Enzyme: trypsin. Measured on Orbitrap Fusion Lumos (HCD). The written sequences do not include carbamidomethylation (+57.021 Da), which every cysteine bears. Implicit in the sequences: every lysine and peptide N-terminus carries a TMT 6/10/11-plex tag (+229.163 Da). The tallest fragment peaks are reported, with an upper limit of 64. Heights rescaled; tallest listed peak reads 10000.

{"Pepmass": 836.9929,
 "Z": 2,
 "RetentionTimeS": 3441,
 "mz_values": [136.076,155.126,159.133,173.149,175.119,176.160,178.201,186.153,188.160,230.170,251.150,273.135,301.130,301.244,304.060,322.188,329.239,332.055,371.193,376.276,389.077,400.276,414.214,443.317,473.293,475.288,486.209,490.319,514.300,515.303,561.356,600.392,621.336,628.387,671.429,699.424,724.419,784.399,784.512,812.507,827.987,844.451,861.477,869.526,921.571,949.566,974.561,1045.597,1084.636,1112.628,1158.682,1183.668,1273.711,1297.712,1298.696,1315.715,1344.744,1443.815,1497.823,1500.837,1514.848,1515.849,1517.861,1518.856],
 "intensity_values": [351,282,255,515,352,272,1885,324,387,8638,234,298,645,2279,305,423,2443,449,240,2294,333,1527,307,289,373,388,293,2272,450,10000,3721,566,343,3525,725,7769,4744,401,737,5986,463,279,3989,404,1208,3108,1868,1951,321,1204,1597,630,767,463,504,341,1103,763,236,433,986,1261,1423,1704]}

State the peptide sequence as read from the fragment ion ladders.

With a charge of 2+, the precursor at m/z 836.9929 amounts to 1671.971 Da as a neutral molecule.

The y ladder begins at 19.018 (water plus a proton) and is read from the C-terminus:
y1 376.276: +357.258 = K(+229.16)
y2 490.319: +114.043 = N
y3 561.356: +71.037 = A
y4 724.419: +163.063 = Y
y5 861.477: +137.058 = H
y6 974.561: +113.084 = L/I
y7 1045.597: +71.036 = A
y8 1158.682: +113.085 = L/I
y9 1273.711: +115.029 = D
y10 1344.744: +71.033 = A
Spacing between the final y ion and MH+: 328.23 = V with the terminal +229.16

b-ion series, N-terminus onward, starting at 1.007 (a proton):
b1 329.239: +328.232 = V with the terminal +229.16
b2 400.276: +71.037 = A
b3 515.303: +115.027 = D
b4 628.387: +113.084 = L/I
b5 699.424: +71.037 = A
b6 812.507: +113.083 = L/I
b7 949.566: +137.059 = H
b8 1112.628: +163.062 = Y
b9 1183.668: +71.040 = A
b10 1297.712: +114.044 = N
Between the last b ion and the whole peptide (MH+ - H2O): 357.26 = K(+229.16)

Matched peptide: VADIALHYANK. Calculated mass: 1671.971 Da. The ladders do not distinguish L from I.

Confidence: secure
Fragment matches: [(136.076, "imm Y"), (230.170, "tag ion"), (251.150, "int(LH)"), (273.135, "int(HY-CO)"), (301.130, "int(HY)"), (301.244, "a(1)"), (322.188, "int(ALH)"), (329.239, "b(1)"), (371.193, "int(ADIA)"), (376.276, "y(1)"), (400.276, "b(2)"), (414.214, "int(LHY)"), (473.293, "y(2)-NH3"), (475.288, "b(7)++"), (486.209, "int(HYAN)"), (490.319, "y(2)"), (515.303, "b(3)"), (561.356, "y(3)"), (600.392, "a(4)"), (628.387, "b(4)"), (671.429, "a(5)"), (699.424, "b(5)"), (724.419, "y(4)"), (784.512, "a(6)"), (812.507, "b(6)"), (827.987, "precursor-H2O++"), (844.451, "y(5)-NH3"), (861.477, "y(5)"), (921.571, "a(7)"), (949.566, "b(7)"), (974.561, "y(6)"), (1045.597, "y(7)"), (1084.636, "a(8)"), (1112.628, "b(8)"), (1158.682, "y(8)"), (1183.668, "b(9)"), (1273.711, "y(9)"), (1297.712, "b(10)"), (1344.744, "y(10)")]